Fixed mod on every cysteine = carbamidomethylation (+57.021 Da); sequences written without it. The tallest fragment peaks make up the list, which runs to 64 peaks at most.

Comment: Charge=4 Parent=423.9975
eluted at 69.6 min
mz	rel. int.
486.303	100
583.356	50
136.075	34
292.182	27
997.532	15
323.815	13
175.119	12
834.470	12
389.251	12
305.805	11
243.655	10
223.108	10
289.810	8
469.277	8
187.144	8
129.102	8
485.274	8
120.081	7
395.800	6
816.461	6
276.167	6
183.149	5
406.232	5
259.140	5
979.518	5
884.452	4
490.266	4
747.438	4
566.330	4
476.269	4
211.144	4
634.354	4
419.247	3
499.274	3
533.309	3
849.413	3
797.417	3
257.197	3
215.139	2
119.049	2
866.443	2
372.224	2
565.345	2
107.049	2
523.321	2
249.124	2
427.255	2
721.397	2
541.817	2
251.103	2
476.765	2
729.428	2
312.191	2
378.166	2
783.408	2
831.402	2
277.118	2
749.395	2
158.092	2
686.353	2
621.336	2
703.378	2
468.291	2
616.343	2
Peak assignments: 175.119 = y1 +R; 276.167 = y2 +T; 389.251 = y3 +L; 486.303 = y4 +P; 243.655 = y4^2; 583.356 = y5 +P; 292.182 = y5^2; 257.197 = b2 +KK; 129.102 = b2^2; 533.309 = b4 +FE; 634.354 = b5 +T; 747.438 = b6 +L; 834.470 = b7 +S; 997.532 = b8 +Y; 499.274 = b8^2; 158.092 = y1-NH3; 259.140 = y2-NH3; 372.224 = y3-NH3; 468.291 = y4-H2O; 469.277 = y4-NH3; 565.345 = y5-H2O; 566.330 = y5-NH3; 616.343 = b5-H2O; 729.428 = b6-H2O; 816.461 = b7-H2O; 979.518 = b8-H2O; 490.266 = b8-H2O^2; 183.149 = internal LP-CO; 187.144 = internal TL-CO; 211.144 = internal LP; 215.139 = internal TL; 223.108 = internal SY-CO; 249.124 = internal FE-CO; 251.103 = internal SY; 277.118 = internal FE; 312.191 = internal PLT; 378.166 = internal FET; 120.081 = imm(F); 136.075 = imm(Y)
Top hit: KKFETLSYLPPLTR - 99%
Modifications: none; Elemental formula: C80H129N19O21; Calculated monoisotopic mass: 1691.9610 Da; Precursor mass error: -0.1 ppm; Matched intensity: 80%; Bond coverage: 11 of 13; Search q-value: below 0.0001

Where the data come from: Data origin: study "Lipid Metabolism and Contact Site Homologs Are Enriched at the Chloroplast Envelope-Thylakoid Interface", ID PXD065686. Taxonomy: Lathyrus oleraceus. Sample conditions: material: chloroplast membrane fraction; extract: sucrose gradient membrane fraction, in-gel tryptic digest. Proteolytic enzyme: trypsin. MS instrument: Orbitrap Eclipse.